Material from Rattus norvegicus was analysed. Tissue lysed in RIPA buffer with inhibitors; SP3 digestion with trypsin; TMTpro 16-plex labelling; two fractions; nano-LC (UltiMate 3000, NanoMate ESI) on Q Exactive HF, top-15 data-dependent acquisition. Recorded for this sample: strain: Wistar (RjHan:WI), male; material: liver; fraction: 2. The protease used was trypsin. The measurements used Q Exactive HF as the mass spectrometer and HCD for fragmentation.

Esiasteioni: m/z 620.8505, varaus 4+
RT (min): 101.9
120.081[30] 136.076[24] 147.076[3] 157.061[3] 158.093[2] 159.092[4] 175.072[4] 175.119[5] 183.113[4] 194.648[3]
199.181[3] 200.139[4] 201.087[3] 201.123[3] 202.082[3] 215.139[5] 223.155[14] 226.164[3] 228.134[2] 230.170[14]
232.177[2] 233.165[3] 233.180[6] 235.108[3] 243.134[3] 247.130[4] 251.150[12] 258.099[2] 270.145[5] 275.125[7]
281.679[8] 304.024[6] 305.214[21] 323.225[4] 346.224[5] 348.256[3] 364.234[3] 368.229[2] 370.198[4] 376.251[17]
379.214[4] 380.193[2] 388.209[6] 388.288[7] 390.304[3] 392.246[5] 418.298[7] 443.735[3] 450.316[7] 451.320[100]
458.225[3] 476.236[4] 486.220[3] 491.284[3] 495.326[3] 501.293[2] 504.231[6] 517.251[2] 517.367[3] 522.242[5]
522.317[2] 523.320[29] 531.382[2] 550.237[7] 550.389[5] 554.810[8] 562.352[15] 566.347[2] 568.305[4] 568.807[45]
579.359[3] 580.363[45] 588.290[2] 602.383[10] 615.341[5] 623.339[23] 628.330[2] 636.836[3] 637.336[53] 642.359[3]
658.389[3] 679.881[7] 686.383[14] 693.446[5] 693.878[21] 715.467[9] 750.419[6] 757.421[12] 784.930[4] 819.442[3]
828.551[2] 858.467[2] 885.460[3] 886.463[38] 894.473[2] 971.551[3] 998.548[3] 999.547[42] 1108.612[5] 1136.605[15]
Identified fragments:
m/z 451.320: y1
m/z 226.164: y1++
m/z 580.363: y2
m/z 693.446: y3
m/z 491.284: y6++
m/z 376.251: b1
m/z 523.320: b2
m/z 686.383: b3
m/z 757.421: b4
m/z 886.463: b5
m/z 999.547: b6
m/z 1136.605: b7
m/z 568.807: b7++
m/z 637.336: b8++
m/z 693.878: b9++
m/z 750.419: b10++
m/z 894.473: b13++
m/z 562.352: y2-H2O
m/z 281.679: y2-H2O++
m/z 628.330: b8-H2O++
m/z 784.930: b11-H2O++
m/z 885.460: b13-H2O++
m/z 348.256: a1
m/z 495.326: a2
m/z 658.389: a3
m/z 858.467: a5
m/z 971.551: a6
m/z 1108.612: a7
m/z 147.076: internal SS-CO
m/z 157.061: internal SS-H2O
m/z 175.072: internal SS
m/z 183.113: internal IS-H2O
m/z 200.139: internal NL-CO
m/z 201.087: internal AE
m/z 201.123: internal IS
m/z 202.082: internal SN
m/z 215.139: internal EL-CO
m/z 223.155: internal LH-CO
m/z 228.134: internal NL
m/z 235.108: internal YA
m/z 243.134: internal EL
m/z 247.130: internal HH-CO
m/z 251.150: internal LH
m/z 275.125: internal HH
m/z 364.234: internal HII
m/z 380.193: internal ELH
m/z 388.209: internal LHH
m/z 501.293: internal LHHI
m/z 517.251: internal ELHH
m/z 120.081: imm. F
m/z 136.076: imm. Y
m/z 305.214: intact tag
Ranking:
#1 [+304.2071]-AFYAELHHIISSNLEK[+304.2071] (99%)
Modified residues: a TMTpro tag on the N-terminus and a TMTpro tag on K16
Mass error: +0.3 ppm
Cleavages seen: 13 of 15
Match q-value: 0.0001
Measured neutral mass: 2479.373 Da